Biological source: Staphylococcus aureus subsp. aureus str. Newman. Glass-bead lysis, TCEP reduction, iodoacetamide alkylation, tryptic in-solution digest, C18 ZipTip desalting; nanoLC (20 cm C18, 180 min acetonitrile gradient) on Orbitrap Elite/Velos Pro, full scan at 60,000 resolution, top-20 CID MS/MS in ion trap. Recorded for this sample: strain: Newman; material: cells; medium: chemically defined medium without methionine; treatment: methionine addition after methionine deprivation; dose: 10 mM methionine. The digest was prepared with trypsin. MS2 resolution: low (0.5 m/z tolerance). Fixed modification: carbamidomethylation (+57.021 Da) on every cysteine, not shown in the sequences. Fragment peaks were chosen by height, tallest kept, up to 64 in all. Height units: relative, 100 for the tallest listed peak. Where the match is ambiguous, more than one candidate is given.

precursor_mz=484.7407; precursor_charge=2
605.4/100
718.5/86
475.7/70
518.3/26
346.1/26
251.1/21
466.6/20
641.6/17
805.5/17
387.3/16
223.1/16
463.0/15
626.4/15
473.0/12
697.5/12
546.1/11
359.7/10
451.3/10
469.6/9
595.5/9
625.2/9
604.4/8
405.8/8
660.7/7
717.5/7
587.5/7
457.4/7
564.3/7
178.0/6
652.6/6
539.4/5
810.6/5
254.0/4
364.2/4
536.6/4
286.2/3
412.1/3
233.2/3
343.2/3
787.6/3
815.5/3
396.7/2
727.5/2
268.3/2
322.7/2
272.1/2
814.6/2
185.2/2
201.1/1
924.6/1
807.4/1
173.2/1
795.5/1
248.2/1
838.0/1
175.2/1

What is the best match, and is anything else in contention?
1. YSISMTTR[+10.0083] (99%)

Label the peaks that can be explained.
y1: 185.2
y2: 286.2
y3: 387.3
y4: 518.3
y5: 605.4
y6: 718.5
y6++: 359.7
y7: 805.5
b2: 251.1
b3: 364.2
b4: 451.3
y2-H2O: 268.3
y5-H2O: 587.5
y7-H2O: 787.6
b2-H2O: 233.2
b3-H2O: 346.1
b5-H2O: 564.3
a2: 223.1
precursor-H2O++: 475.7

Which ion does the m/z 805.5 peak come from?
The peak at m/z 805.5 is the ion y7, which here means the last 7 residues (SISMTTR), charge 1+.

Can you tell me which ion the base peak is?
The peak at m/z 605.4 is the ion y5, which here means the last 5 residues (SMTTR), charge 1+.